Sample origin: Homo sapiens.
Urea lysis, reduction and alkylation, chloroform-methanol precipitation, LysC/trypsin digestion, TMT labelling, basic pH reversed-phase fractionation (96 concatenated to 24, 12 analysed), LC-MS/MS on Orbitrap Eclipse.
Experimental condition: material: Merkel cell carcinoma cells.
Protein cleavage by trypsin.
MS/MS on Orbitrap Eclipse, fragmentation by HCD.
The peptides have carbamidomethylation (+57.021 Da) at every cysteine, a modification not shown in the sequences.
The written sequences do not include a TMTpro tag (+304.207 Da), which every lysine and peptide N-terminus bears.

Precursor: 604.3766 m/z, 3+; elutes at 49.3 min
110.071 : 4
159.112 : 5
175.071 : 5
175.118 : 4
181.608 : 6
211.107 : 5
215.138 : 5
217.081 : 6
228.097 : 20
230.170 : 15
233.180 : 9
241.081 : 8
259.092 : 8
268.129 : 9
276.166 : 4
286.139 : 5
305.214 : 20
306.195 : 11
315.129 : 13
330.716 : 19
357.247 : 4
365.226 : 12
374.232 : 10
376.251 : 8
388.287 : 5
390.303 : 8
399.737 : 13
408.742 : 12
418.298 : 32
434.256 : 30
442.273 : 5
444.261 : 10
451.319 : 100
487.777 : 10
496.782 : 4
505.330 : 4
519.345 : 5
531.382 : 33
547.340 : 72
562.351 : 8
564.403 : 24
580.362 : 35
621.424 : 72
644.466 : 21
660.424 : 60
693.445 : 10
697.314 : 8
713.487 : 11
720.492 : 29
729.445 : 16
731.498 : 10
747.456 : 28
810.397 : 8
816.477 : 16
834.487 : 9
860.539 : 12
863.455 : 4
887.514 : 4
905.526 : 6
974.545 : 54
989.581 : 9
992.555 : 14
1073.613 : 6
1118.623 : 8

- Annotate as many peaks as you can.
  int. SS 175.071
tag ion 305.214
b1 434.256
y1 451.319
a2 519.345
b2 547.340
y2 564.403
y3 621.424
b3 660.424
y4 720.492
b4-H2O 729.445
b4 747.456
b5-H2O 816.477
b5 834.487
b6-H2O 887.514
b6 905.526
b7-H2O 974.545
b7 992.555
b8-H2O 1073.613

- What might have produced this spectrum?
  EIISSASVVGLK
Probability: 0.99

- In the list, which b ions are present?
  b1, b2, b3, b4, b5, b6 and b7.

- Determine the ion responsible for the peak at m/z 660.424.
  The annotation at m/z 660.424 is b3, which stands for the first 3 residues (EII), charge 1+.